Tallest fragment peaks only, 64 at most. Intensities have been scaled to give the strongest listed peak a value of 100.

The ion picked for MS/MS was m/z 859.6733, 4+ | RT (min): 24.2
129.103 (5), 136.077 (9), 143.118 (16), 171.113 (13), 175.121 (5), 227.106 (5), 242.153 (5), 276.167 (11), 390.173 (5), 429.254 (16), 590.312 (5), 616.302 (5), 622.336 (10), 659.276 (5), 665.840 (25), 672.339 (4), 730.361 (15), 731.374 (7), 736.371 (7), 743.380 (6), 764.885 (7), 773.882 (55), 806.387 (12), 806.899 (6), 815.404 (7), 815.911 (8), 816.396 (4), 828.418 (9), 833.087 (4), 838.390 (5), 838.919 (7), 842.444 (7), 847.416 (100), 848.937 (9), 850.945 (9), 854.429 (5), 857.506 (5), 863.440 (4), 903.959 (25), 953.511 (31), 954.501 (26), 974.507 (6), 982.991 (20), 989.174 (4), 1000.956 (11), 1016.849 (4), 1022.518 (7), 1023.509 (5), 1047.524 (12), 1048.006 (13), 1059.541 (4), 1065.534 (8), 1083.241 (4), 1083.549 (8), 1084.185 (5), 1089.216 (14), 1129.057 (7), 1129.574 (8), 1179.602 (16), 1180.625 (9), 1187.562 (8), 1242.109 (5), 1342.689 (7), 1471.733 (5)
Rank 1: GLAETDRPLPEYEGTLFSESPSSDKRAPETR
Certainty: 0.99
Modified residues: none | Molecular formula: C147H231N41O54 | Calculated mass: 3434.6590 Da | Backbone bonds with an ion: 18 of 30 | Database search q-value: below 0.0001 | Source protein: FtsK gamma domain protein (DEACI_2087, A0A8S0X574) | Protein positions: 102-132
Assignments:
imm(Y): 136.077
a2: 143.118
b2: 171.113
y1: 175.121
int PE: 227.106
b3: 242.153
y2: 276.167
int PEY: 390.173
y7^2: 429.254
b11^2: 590.312
y11^2: 622.336
y12^2: 665.840
y13^2: 730.361
b13^2: 736.371
b7: 743.380
y14-H2O^2: 764.885
y14^2: 773.882
b15-H2O^2: 806.387
b15-NH3^2: 806.899
b15^2: 815.404
b15^2+i: 815.911
y22^3: 828.418
y15-H2O^2: 838.390
y15-NH3^2: 838.919
y15^2: 847.416
y7: 857.506
b16-NH3^2: 863.440
y16^2: 903.959
b9: 953.511
y8-H2O: 954.501
y18^2: 982.991
y27^3: 1022.518
y19^2: 1047.524
y9: 1059.541
y28^3: 1065.534
y29^3: 1089.216
y20^2: 1129.057
y10-NH3: 1129.574
b11: 1179.602
y22^2: 1242.109
b12: 1342.689
b13: 1471.733

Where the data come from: The biological material was derived from Acididesulfobacillus acetoxydans. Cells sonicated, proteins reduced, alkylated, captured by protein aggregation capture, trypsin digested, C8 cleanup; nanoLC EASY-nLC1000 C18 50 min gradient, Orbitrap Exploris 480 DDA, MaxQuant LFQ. The sample: strain: DSM 29876; material: cells; medium: anoxic basal medium with glycerol and yeast extract; time: mid-exponential phase; treatment: nitrate as electron acceptor (20 mM nitrate). Protein digestion was performed with trypsin. Precursors were fragmented using HCD; instrument: Orbitrap Exploris 480.